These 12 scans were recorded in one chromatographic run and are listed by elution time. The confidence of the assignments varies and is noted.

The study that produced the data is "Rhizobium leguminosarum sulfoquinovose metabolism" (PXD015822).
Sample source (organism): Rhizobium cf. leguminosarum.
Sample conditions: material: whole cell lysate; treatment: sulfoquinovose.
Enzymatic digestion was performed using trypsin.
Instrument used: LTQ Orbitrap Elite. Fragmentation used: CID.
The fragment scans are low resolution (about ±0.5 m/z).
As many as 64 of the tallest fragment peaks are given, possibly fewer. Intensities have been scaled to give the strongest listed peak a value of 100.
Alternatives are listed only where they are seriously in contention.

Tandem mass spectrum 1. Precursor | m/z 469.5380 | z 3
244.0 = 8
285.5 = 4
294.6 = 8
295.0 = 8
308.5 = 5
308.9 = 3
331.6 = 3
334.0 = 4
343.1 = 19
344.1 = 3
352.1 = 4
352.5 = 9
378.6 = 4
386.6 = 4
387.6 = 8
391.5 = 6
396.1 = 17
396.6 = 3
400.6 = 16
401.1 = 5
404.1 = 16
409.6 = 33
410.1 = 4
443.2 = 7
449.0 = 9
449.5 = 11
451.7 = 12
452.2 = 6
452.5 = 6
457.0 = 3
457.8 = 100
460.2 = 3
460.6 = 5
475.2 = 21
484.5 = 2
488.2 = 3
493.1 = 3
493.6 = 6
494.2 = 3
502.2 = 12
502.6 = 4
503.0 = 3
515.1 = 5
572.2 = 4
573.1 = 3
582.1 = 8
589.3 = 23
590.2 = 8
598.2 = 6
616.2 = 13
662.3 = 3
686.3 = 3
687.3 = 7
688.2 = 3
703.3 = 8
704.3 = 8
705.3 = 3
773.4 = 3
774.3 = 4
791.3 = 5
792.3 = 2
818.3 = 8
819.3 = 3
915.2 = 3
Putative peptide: VHDYTSDNAC(+57.02)PK
Confidence in the match: very high
Other contenders: none found
Ion assignments: {"244.0": "y2", "343.1": "b6-H2O++", "352.5": "y6++ or b6++", "387.6": "y7-NH3++ or y7-H2O++", "396.1": "y7++", "400.6": "b7-H2O++", "404.1": "y3", "409.6": "b7++", "457.8": "b8-H2O++", "475.2": "y4", "502.2": "b9++", "515.1": "b4", "572.2": "y5-NH3", "589.3": "y5", "590.2": "y5 13C", "598.2": "b5-H2O", "616.2": "b5", "703.3": "b6", "704.3": "y6", "705.3": "y6 13C", "791.3": "y7", "792.3": "y7 13C", "818.3": "b7", "819.3": "b7 13C"}

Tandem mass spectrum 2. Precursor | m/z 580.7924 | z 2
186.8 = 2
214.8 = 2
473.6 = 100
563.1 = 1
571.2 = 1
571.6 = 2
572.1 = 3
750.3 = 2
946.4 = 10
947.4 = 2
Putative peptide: DVPVDNSSLSK
Confidence in the match: low
Other contenders: none found
Ion assignments: {"473.6": "y9++", "571.6": "p-H2O++", "750.3": "y7", "946.4": "y9", "947.4": "y9 13C"}

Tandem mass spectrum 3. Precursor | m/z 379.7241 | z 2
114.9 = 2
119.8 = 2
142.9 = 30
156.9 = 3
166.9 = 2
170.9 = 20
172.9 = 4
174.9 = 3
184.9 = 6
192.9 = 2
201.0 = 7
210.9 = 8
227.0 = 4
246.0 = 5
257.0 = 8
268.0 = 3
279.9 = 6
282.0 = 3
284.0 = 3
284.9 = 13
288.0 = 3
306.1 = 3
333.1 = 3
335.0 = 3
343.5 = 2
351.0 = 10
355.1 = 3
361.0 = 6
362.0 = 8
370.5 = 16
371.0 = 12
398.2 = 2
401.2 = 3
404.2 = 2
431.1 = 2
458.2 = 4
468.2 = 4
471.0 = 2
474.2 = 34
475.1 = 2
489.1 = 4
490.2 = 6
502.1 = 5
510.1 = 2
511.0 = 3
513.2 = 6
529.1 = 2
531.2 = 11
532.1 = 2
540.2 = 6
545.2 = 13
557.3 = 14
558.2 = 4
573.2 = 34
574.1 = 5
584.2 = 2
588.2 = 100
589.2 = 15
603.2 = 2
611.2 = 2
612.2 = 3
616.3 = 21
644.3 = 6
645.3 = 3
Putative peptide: GINLDVK
Confidence in the match: very high
Other contenders: none found
Ion assignments: {"142.9": "a2", "170.9": "b2", "246.0": "y2", "257.0": "a3", "268.0": "b3-NH3", "284.9": "b3", "351.0": "y6++", "361.0": "y3", "370.5": "p-H2O++", "398.2": "b4", "474.2": "y4", "475.1": "y4 13C", "513.2": "b5", "584.2": "a6", "588.2": "y5", "589.2": "y5 13C", "612.2": "b6"}

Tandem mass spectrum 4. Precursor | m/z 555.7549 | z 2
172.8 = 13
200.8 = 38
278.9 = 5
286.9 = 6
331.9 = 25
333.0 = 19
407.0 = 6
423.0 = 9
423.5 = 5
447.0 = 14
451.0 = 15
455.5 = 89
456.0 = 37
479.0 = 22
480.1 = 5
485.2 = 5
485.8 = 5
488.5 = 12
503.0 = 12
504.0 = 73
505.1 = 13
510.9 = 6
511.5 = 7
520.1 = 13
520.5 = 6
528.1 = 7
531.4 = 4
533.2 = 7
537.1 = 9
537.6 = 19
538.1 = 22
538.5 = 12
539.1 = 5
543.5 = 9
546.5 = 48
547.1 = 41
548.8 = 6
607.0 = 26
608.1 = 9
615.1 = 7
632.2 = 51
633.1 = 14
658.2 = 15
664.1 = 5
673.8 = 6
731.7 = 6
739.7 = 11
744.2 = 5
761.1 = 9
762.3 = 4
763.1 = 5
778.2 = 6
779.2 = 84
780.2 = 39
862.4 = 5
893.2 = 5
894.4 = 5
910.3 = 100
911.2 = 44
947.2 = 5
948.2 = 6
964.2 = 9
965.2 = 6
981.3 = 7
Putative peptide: AEMFQGNWK
Confidence in the match: very high
Other contenders: none found
Ion assignments: {"172.8": "a2", "200.8": "b2", "331.9": "b3", "333.0": "y2", "447.0": "y3", "451.0": "a4", "455.5": "y7++", "479.0": "b4", "480.1": "b4 13C", "504.0": "y4", "505.1": "y4 13C", "520.1": "y8++", "546.5": "p-H2O++", "607.0": "b5", "608.1": "b5 13C", "615.1": "y5-NH3", "632.2": "y5", "633.1": "y5 13C", "664.1": "b6", "761.1": "b7-NH3", "778.2": "b7", "779.2": "y6", "780.2": "y6 13C", "893.2": "y7-NH3", "910.3": "y7", "911.2": "y7 13C", "947.2": "b8-NH3", "964.2": "b8", "965.2": "b8 13C"}

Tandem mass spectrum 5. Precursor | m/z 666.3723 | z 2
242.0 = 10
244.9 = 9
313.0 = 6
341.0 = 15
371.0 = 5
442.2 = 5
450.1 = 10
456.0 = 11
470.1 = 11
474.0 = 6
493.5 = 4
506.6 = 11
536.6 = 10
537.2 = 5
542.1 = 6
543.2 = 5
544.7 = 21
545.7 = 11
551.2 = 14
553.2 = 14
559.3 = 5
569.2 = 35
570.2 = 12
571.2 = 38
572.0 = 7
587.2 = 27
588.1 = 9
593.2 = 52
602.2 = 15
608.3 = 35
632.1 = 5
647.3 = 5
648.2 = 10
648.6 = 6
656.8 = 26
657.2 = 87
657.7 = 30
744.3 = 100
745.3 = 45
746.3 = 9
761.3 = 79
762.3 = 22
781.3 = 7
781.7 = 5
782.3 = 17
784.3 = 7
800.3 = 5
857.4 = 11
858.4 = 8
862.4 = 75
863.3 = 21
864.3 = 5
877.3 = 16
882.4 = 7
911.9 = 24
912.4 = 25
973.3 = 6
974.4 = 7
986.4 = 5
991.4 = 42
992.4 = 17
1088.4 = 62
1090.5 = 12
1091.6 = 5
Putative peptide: GAIVETPLTFQR
Confidence in the match: high
Other contenders: none found
Ion assignments: {"242.0": "b3", "313.0": "a4", "341.0": "b4", "442.2": "a5", "450.1": "y3", "470.1": "b5", "551.2": "y4", "553.2": "b6-H2O", "571.2": "b6", "572.0": "b6 13C", "602.2": "y10++", "647.3": "y5-NH3", "657.2": "p-H2O++", "744.3": "y6-NH3", "745.3": "y6-NH3 13C", "761.3": "y6", "762.3": "y6 13C", "781.3": "b8", "862.4": "y7", "863.3": "y7 13C", "882.4": "b9", "973.3": "y8-H2O", "974.4": "y8-NH3", "991.4": "y8", "992.4": "y8 13C", "1090.5": "y9", "1091.6": "y9 13C"}

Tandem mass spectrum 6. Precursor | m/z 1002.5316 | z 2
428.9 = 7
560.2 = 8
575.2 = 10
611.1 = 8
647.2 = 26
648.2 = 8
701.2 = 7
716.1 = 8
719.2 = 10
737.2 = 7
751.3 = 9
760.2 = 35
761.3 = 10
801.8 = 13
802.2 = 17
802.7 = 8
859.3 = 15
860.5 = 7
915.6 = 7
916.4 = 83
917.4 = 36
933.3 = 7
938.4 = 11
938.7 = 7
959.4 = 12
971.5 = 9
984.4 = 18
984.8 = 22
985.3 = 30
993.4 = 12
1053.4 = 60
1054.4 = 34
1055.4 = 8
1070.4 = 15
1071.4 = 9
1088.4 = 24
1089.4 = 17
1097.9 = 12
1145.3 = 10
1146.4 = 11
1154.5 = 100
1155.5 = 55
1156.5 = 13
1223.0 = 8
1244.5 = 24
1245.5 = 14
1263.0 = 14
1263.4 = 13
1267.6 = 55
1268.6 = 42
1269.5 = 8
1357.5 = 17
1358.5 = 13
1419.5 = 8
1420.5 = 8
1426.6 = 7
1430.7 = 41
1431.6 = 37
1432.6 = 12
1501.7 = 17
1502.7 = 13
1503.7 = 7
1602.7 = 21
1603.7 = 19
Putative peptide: GASSVTAYITHGVLSGGAVTR
Confidence in the match: very high
Other contenders: none found
Ion assignments: {"560.2": "y6", "647.2": "y7", "648.2": "y7 13C", "716.1": "y14++", "719.2": "b8-H2O", "737.2": "b8", "751.3": "y15++ or b16++", "760.2": "y8", "761.3": "y8 13C", "801.8": "y16++", "859.3": "y9", "860.5": "y9 13C", "915.6": "b20++", "916.4": "y10", "917.4": "y10 13C", "933.3": "b10-H2O", "938.4": "y19++", "993.4": "p-H2O++", "1053.4": "y11", "1054.4": "y11 13C", "1070.4": "b11-H2O", "1071.4": "b11-H2O 13C", "1088.4": "b11", "1089.4": "b11 13C", "1145.3": "b12", "1154.5": "y12", "1155.5": "y12 13C", "1244.5": "b13", "1245.5": "b13 13C", "1267.6": "y13", "1268.6": "y13 13C", "1357.5": "b14", "1358.5": "b14 13C", "1426.6": "b15-H2O", "1430.7": "y14", "1431.6": "y14 13C", "1501.7": "y15", "1502.7": "y15 13C", "1602.7": "y16", "1603.7": "y16 13C"}

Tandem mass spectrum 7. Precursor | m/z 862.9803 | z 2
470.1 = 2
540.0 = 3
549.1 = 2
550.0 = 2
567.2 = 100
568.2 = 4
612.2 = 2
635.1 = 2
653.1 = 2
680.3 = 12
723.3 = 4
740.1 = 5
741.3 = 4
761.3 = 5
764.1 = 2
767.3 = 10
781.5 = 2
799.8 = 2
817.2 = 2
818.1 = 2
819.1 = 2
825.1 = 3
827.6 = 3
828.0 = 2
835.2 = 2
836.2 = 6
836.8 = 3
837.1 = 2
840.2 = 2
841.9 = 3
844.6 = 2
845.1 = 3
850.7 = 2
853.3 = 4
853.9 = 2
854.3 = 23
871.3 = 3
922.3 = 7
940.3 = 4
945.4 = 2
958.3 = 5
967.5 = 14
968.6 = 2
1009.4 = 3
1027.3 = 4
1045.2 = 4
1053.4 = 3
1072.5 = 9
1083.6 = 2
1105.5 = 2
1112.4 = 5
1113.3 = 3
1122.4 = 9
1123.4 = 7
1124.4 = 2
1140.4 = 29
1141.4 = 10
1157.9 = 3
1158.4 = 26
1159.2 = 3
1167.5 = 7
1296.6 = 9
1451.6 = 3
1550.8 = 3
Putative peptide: TGGNVESILSSLPPVVR
Confidence in the match: very high
Other contenders: none found
Ion assignments: {"470.1": "y4", "540.0": "b6-H2O", "549.1": "y5-H2O", "567.2": "y5", "568.2": "y5 13C", "680.3": "y6", "740.1": "b8-H2O", "767.3": "y7", "853.3": "b9-H2O", "853.9": "p-H2O++", "854.3": "y8", "871.3": "b9", "940.3": "b10-H2O", "958.3": "b10", "967.5": "y9", "968.6": "y9 13C", "1027.3": "b11-H2O", "1045.2": "b11", "1140.4": "b12-H2O", "1158.4": "b12", "1159.2": "b12 13C", "1167.5": "y11", "1296.6": "y12", "1451.6": "b15", "1550.8": "b16"}

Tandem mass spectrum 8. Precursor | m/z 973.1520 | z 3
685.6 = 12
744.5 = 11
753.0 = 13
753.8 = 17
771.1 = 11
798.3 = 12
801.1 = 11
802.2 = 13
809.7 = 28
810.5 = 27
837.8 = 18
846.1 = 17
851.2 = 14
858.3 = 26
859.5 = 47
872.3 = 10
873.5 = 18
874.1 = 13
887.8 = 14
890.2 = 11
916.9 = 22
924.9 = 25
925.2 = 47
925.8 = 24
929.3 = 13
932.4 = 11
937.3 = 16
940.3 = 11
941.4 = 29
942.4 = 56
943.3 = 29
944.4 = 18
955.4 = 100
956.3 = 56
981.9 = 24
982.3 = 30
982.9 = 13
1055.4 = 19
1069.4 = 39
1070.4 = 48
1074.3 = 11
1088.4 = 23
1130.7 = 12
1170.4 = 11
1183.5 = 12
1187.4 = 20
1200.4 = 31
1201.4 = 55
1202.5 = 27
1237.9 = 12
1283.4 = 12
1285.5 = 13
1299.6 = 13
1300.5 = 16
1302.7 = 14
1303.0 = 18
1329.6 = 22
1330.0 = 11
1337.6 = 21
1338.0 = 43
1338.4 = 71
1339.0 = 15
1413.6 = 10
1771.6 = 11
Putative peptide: YRDDPSNPVVYAGAIVMNPSLLDDAPK
Confidence in the match: high
Other contenders: none found
Ion assignments: {"753.8": "b14++", "771.1": "y15++ or y7", "809.7": "b15++", "858.3": "y8", "859.5": "b16++", "887.8": "y17++", "925.2": "b17++", "937.3": "y18++ or y9-H2O", "955.4": "y9", "956.3": "y9 13C", "982.3": "b18++", "1069.4": "y10", "1074.3": "b20++", "1130.7": "b21++", "1183.5": "y11-NH3", "1187.4": "b22++", "1200.4": "y11", "1299.6": "y12 or y25++", "1338.0": "b25++"}

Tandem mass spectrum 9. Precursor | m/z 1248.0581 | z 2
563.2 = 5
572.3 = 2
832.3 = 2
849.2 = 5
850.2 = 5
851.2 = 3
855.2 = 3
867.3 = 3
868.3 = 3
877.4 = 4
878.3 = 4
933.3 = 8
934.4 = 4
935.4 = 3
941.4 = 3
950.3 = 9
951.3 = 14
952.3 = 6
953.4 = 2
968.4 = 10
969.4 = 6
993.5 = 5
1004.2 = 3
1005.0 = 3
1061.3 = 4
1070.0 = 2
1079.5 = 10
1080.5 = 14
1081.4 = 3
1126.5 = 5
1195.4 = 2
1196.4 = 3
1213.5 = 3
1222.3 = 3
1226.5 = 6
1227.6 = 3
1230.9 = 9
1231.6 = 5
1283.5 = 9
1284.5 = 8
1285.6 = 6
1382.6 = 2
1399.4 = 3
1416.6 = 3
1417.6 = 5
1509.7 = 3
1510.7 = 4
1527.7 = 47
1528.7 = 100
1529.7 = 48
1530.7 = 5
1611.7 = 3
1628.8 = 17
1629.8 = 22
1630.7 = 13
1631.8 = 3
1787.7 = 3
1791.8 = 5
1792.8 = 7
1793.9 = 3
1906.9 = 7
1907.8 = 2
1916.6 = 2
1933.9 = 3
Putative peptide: EDIMTNYTPFGFSDWQTEVSK
Confidence in the match: very high
Other contenders: none found
Ion assignments: {"563.2": "y5", "572.3": "b5-H2O", "867.3": "b7", "877.4": "y7", "950.3": "b8-H2O", "951.3": "b8-NH3", "952.3": "b8-NH3 13C", "968.4": "b8", "969.4": "b8 13C", "1079.5": "y9", "1226.5": "y10", "1227.6": "y10 13C", "1283.5": "y11", "1284.5": "y11 13C", "1416.6": "b12", "1509.7": "y13-H2O", "1510.7": "y13-NH3", "1527.7": "y13", "1611.7": "y14-NH3", "1628.8": "y14", "1787.7": "b15-NH3", "1791.8": "y15", "1792.8": "y15 13C"}

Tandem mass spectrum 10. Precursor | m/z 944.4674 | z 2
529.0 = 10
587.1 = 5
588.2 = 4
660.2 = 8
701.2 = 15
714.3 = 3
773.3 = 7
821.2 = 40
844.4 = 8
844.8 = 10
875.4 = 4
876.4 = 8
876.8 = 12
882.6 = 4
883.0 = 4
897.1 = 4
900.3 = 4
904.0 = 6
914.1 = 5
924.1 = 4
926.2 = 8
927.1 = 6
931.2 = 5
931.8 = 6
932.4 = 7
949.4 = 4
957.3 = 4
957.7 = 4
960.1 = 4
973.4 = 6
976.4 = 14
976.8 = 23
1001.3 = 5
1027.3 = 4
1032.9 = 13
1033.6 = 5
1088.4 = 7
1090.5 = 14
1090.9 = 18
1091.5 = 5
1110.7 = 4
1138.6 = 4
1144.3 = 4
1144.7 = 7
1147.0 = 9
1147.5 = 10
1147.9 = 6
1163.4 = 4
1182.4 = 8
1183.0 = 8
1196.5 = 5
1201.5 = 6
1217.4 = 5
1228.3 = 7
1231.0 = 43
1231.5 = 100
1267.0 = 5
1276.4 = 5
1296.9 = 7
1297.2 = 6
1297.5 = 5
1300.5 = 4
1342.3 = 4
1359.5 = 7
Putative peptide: WEDANALMLALMPVEGK
Confidence in the match: high
Other contenders: none found
Ion assignments: {"529.0": "y5", "660.2": "y6", "773.3": "y7", "844.4": "y8", "914.1": "b8-NH3", "931.2": "b8", "957.3": "y9", "1027.3": "b9-NH3", "1088.4": "y10", "1201.5": "y11", "1359.5": "b12"}

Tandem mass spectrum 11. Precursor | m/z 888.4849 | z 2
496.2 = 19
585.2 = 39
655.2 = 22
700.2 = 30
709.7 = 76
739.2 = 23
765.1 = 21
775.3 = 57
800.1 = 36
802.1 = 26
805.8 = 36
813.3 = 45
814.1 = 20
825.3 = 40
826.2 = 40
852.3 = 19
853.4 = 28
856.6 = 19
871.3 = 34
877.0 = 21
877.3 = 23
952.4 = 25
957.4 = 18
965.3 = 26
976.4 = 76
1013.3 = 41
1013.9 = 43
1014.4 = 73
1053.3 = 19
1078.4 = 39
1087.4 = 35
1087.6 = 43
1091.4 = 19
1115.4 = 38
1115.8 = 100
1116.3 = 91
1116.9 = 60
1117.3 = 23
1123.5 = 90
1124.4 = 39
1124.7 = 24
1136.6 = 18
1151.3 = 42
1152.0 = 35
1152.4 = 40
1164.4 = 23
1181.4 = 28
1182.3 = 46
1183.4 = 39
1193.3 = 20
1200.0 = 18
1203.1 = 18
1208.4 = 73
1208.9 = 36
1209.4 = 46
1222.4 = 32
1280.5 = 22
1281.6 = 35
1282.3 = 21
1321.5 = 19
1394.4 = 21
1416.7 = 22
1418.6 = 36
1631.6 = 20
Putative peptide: LVGLLVEQVSDMMTIK
Confidence in the match: high
Other contenders: none found
Ion assignments: {"496.2": "b5", "825.3": "y7", "1136.6": "b11-NH3", "1181.4": "y10", "1280.5": "y11"}

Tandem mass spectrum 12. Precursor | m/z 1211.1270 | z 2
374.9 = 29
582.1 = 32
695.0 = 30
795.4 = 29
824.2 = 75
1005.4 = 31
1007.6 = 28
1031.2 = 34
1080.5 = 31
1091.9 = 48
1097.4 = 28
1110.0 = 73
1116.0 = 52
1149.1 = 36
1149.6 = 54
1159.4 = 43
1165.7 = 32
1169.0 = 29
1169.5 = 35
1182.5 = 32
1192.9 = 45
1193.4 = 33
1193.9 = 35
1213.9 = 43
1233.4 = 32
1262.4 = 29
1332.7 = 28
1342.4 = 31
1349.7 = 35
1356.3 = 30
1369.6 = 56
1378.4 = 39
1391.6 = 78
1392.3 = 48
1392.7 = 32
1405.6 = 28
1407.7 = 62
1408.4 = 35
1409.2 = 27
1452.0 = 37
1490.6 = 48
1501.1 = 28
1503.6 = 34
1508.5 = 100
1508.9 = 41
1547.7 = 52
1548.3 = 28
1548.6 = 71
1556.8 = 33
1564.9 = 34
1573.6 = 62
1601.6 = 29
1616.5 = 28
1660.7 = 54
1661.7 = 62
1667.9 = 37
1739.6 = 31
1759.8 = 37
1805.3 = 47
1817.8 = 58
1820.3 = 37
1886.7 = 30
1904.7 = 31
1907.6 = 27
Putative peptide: IAEAGYGVLGVELSETMLAAAMPK
Confidence in the match: high
Other contenders: none found
Ion assignments: {"374.9": "y3", "1149.6": "y11", "1159.4": "b12", "1262.4": "y12", "1391.6": "y13", "1490.6": "y14", "1547.7": "y15", "1660.7": "y16", "1661.7": "y16 13C", "1759.8": "y17", "1886.7": "b19-H2O", "1904.7": "b19"}